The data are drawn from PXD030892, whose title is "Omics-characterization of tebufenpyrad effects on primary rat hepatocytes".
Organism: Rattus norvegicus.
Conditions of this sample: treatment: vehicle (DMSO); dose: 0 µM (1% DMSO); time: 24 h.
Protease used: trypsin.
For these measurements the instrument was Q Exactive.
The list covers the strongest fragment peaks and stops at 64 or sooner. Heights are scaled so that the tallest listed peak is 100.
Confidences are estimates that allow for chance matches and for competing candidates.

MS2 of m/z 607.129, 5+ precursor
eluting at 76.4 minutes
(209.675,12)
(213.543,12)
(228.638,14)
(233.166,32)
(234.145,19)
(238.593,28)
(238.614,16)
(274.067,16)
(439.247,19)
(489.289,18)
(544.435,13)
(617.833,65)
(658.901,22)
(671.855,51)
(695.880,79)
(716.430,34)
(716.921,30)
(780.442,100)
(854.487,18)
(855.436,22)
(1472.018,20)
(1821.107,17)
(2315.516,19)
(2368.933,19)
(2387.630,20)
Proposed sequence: IRDLELHVSGNVGWLLNLFHNQIESK
Posterior probability: 60%
Alternatives: something unlisted (40%)
Observed mass: 3030.609 Da
Fragment ions: 234.145 [y2 +SK], 855.436 [y7], 671.855 [y11^2], 439.247 [b7^2], 617.833 [b11^2], 695.880 [b13^2 +VG]